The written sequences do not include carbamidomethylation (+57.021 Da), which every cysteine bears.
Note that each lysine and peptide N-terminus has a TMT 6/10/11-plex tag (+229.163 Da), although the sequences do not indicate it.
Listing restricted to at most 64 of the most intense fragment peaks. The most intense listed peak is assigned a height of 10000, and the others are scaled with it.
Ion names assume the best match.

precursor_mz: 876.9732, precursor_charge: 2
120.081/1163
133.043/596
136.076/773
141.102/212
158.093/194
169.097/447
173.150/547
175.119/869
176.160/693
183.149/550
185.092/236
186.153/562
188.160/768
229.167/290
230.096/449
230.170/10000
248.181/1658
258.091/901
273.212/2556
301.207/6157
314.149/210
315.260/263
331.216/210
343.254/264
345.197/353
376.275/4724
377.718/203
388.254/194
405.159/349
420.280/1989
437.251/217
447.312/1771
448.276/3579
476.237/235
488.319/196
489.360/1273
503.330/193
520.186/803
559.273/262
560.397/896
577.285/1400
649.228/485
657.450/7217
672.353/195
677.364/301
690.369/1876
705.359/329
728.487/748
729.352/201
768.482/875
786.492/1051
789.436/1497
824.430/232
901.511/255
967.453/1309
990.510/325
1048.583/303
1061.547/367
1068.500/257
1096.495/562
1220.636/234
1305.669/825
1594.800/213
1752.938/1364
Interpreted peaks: {"120.081": "imm F", "133.043": "imm C(cam)", "141.102": "internal-PA-CO", "169.097": "internal-PA", "230.096": "internal-PC-CO", "230.170": "cleaved tag", "258.091": "internal-PC", "273.212": "a1", "301.207": "b1", "376.275": "y1", "405.159": "internal-FPC", "420.280": "a2", "448.276": "b2", "489.360": "y2", "520.186": "internal-PCFD", "560.397": "y3", "649.228": "internal-PCFDE", "657.450": "y4", "677.364": "a4", "705.359": "b4", "768.482": "y5-H2O", "786.492": "y5", "901.511": "y6", "967.453": "b6", "1048.583": "y7", "1068.500": "a7", "1096.495": "b7", "1305.669": "y9", "1752.938": "parent"}
Peptide: AFPCFDEPALK
ID confidence: very strong
Modified residues: only the fixed ones | Molecular formula: C76[13C]8H127N15[15N]2O21S | Precursor error: -0.2 ppm | Share of listed intensity explained: 73% | Bonds covered: 9 of 10 | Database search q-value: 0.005 | Order taken from the database: P3-C4

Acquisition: The sample: organism: Eulimnogammarus cyaneus; material: whole body; mixed conditions: heat shock (24.6 °C, 24 h), control 6 °C before and after exposition, pooled reference. Digestion protease: trypsin. Instrument | Q Exactive. The peak lists were processed by MaxQuant, which moves fragments of known charge to their 1+ m/z.